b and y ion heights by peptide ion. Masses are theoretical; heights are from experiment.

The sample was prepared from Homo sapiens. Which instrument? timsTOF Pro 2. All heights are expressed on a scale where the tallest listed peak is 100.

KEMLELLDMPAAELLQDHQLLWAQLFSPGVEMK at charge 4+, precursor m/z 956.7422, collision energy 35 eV
330.673 37 y(6)²⁺
563.286 46 y(5)
568.294 96 y(10)²⁺
636.322 44 b(11)²⁺
660.339 100 y(6)
736.362 19 b(13)²⁺
747.371 27 y(7)
753.395 68 y(13)²⁺
894.439 60 y(8)
913.476 15 b(16)²⁺
1007.523 12 y(9)
1103.548 65 b(9)
1120.580 12 y(19)²⁺
1135.582 58 y(10)
1206.619 58 y(11)
1216.632 14 b(21)²⁺
1241.644 54 y(21)²⁺
1345.190 26 b(23)²⁺

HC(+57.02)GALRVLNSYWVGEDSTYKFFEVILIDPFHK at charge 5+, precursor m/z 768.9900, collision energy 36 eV
284.172 46 y(2)
435.248 36 y(7)²⁺
491.790 42 y(8)²⁺
511.272 48 b(9)²⁺
528.293 100 y(4)
636.319 46 b(11)²⁺
643.320 62 y(5)
729.359 41 b(12)²⁺
756.404 57 y(6)
778.893 19 b(13)²⁺
807.404 9 b(14)²⁺
869.488 35 y(7)
871.925 20 b(15)²⁺
898.493 8 y(14)²⁺
929.439 9 b(16)²⁺
972.955 22 b(17)²⁺
982.572 10 y(8)
992.533 8 y(16)²⁺
1023.479 20 b(18)²⁺
1081.641 18 y(9)
1105.010 27 b(19)²⁺
1143.078 20 y(19)²⁺
1169.058 30 b(20)²⁺
1192.612 8 y(20)²⁺
1242.592 17 b(21)²⁺
1316.126 32 b(22)²⁺
1380.647 29 b(23)²⁺
1556.779 36 b(13)

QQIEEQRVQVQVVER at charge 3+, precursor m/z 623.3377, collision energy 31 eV
257.124 88 b(2)
365.216 41 y(6)²⁺
403.230 16 y(3)
499.251 37 b(4)
502.298 10 y(4)
556.830 8 y(9)²⁺
620.860 100 y(10)²⁺
630.357 21 y(5)
685.381 39 y(11)²⁺
729.425 7 y(6)
749.902 30 y(12)²⁺
806.444 16 y(13)²⁺
857.484 18 y(7)
870.474 47 y(14)²⁺

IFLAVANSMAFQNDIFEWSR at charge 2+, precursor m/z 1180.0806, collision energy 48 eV
262.151 62 y(2)
374.244 73 b(3)
448.230 77 y(3)
544.349 40 b(5)
577.273 77 y(4)
615.386 79 b(6)
724.341 42 y(5)
729.429 77 b(7)
816.461 52 b(8)
947.502 42 b(9)
952.452 100 y(7)
1066.495 46 y(8)
1194.554 60 y(9)
1341.622 87 y(10)
1407.709 46 b(13)
1412.659 42 y(11)
1543.700 40 y(12)

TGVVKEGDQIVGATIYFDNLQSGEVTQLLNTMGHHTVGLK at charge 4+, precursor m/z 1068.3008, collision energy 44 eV
357.213 30 b(4)
416.287 38 y(4)
457.733 25 b(9)²⁺
485.308 42 b(5)
514.275 62 b(10)²⁺
517.334 31 y(5)
563.809 64 b(11)²⁺
592.320 45 b(12)²⁺
614.351 9 b(6)
627.838 24 b(13)²⁺
671.372 21 b(7)
678.362 42 b(14)²⁺
786.399 18 b(8)
816.436 24 b(16)²⁺
914.458 82 b(9)
947.483 20 b(18)²⁺
979.514 36 y(9)
1004.505 56 b(19)²⁺
1011.526 18 y(19)²⁺
1027.542 30 b(10)
1061.047 23 b(20)²⁺
1075.555 36 y(20)²⁺
1080.562 44 y(10)
1125.076 24 b(21)²⁺
1126.610 10 b(11)
1132.097 24 y(21)²⁺
1189.118 23 y(22)²⁺
1246.632 34 y(23)²⁺
1254.669 46 b(13)
1307.689 20 y(12)
1311.158 9 b(25)²⁺
1320.166 100 y(24)²⁺
1355.717 10 b(14)
1401.698 46 y(25)²⁺
1420.773 21 y(13)
1458.240 22 y(26)²⁺
1468.801 9 b(15)
1508.763 32 y(27)²⁺
1544.282 27 y(28)²⁺
1572.793 12 y(29)²⁺
1622.327 35 y(30)²⁺
1631.864 30 b(16)

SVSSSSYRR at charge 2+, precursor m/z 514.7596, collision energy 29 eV
274.140 75 b(3)
535.236 10 b(6)
581.315 35 y(4)
668.347 100 y(5)
842.411 56 y(7)
854.400 52 b(8)
941.480 24 y(8)